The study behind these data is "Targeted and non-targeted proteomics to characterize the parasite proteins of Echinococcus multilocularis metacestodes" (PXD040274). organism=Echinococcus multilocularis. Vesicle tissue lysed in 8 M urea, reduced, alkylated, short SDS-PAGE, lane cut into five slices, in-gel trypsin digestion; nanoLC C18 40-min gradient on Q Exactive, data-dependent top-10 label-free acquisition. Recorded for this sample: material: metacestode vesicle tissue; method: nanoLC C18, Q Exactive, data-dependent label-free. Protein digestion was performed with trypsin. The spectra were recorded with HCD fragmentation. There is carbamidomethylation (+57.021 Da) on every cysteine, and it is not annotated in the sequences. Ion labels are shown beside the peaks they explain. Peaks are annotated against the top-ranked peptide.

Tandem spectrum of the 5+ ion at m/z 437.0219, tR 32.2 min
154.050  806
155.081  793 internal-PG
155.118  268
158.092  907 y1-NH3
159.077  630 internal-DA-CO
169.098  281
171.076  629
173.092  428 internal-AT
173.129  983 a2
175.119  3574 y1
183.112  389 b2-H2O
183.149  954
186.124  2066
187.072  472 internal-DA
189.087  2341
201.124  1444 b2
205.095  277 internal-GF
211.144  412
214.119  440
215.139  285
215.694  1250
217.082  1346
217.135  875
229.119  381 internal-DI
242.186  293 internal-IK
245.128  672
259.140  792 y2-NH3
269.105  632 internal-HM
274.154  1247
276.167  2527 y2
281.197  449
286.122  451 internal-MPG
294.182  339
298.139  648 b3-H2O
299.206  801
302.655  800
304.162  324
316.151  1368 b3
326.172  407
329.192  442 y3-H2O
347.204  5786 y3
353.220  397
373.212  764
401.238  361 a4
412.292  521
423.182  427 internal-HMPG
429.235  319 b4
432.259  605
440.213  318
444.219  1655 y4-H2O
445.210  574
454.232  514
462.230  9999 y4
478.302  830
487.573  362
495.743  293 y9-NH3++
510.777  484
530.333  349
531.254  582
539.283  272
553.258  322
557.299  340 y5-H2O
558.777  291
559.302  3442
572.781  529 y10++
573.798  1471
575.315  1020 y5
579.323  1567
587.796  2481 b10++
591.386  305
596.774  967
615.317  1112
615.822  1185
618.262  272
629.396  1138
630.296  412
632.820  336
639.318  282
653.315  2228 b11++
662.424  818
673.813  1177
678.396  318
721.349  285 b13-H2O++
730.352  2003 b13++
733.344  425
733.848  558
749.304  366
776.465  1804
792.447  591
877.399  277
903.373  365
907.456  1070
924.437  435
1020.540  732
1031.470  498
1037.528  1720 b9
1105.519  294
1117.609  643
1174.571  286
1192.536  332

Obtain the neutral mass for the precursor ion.
2180.073 Da = 5 × (m/z − 1.00728).

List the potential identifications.
LSDIKDVEHHMPGFLDATR
Confidence in the match: 99%

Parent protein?
Inorganic pyrophosphatase (EmuJ_000487400, A0A068Y611), residues 169 to 187.

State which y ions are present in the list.
y1, y2, y3, y4, y5 and y10.

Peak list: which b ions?
b2, b3, b4, b9, b10, b11 and b13.